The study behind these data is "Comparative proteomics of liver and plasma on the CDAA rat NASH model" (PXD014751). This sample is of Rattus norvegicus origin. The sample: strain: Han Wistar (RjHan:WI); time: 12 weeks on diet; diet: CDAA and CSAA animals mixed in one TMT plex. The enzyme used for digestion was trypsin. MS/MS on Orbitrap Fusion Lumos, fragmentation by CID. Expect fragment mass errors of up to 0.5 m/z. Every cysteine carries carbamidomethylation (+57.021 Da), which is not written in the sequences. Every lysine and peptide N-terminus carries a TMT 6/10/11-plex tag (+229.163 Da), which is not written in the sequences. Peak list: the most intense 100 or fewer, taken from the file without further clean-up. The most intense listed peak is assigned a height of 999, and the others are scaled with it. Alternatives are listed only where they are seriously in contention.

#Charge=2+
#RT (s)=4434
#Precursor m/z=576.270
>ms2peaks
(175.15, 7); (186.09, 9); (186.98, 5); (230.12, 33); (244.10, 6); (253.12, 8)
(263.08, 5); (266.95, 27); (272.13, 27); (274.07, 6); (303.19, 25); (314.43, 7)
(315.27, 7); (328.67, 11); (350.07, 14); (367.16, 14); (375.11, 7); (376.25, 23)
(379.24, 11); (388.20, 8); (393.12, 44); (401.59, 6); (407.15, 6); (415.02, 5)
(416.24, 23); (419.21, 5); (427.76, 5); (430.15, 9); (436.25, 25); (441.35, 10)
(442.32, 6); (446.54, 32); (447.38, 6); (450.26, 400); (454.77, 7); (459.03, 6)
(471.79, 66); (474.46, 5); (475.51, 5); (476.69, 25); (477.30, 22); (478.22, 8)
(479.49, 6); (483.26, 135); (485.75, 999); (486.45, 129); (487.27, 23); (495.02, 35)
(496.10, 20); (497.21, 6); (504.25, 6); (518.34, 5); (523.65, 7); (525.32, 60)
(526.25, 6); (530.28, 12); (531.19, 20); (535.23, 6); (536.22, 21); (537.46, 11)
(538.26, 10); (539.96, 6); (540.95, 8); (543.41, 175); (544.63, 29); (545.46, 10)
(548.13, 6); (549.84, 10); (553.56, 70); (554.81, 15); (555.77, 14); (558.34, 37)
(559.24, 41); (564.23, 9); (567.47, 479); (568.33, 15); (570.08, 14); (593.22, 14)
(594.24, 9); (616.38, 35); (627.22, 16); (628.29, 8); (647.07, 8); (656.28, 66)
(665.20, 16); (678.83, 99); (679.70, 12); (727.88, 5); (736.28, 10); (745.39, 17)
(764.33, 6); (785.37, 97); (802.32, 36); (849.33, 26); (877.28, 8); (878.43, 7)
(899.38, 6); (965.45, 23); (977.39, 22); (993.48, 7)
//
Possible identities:
  GTHMENAY: 98%
PTMs: only the fixed ones | Calculated monoisotopic mass: 1150.5280 Da | Matched intensity: 53% | Backbone bonds with an ion: 5 of 7 | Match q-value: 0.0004 | From protein: Hydroxymethylglutaryl-CoA synthase, mitochondrial (Hmgcs2, P22791) | Protein positions: 232-239 | Taxon: Rattus norvegicus | Order not shown by the fragments: G1-H3
Fragment ions: [(485.75, "b7++"), (567.47, "parent-H2O++"), (450.26, "b6++"), (785.37, "b5"), (656.28, "b4"), (525.32, "b3"), (526.25, "b3 isotope")]